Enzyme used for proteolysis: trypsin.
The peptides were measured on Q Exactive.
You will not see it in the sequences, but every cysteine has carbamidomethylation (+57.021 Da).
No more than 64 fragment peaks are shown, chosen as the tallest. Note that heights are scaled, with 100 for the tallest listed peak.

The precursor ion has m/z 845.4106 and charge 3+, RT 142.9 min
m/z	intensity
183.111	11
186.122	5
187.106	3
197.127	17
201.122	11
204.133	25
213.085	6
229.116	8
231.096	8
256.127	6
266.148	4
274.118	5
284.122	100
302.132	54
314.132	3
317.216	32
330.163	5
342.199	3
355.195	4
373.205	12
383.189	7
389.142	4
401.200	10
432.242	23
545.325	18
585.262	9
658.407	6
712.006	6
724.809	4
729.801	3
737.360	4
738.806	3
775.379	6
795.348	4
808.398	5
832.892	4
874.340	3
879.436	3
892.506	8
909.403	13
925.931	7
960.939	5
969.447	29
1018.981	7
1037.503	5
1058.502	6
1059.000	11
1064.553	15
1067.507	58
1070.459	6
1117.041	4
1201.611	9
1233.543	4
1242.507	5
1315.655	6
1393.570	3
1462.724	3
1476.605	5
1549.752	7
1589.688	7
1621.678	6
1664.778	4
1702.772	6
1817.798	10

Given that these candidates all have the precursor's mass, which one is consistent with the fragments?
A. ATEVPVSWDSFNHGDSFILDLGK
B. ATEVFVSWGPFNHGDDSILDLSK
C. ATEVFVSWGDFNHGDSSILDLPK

Best fit: A
Matching b and y ions: 21 for A, 4 for B and 4 for C.

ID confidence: very strong, 99%
What each peak is: b3-H2O+ 284.122 | y19++ 1067.507 | b3+ 302.132 | y3+ 317.216 | y17++ 969.447 | y2+ 204.133 | y4+ 432.242 | y5+ 545.325 | internal VP 197.127 | y10+ 1064.553 | a4+ 373.205 | internal EV-CO 201.122 | y19-NH3++ 1059.000 | b4+ 401.200 | internal PVSWD 585.262 | y11+ 1201.611 | y8+ 892.506 | internal EV 229.116 | internal TE 231.096 | y18++ 1018.981 | y16++ 925.931 | y14+ 1549.752 | b4-H2O+ 383.189 | y12+ 1315.655 | y19-H2O++ 1058.502 | y6+ 658.407 | y14++ 775.379 | internal TE-H2O 213.085 | y2-H2O+ 186.122 | internal TEV 330.163 | internal SW 274.118 | y17-NH3++ 960.939 | y15++ 832.892 | internal SWD 389.142 | y15+ 1664.778 | y20++ 1117.041 | y13+ 1462.724 | y2-NH3+ 187.106 | internal ILD 342.199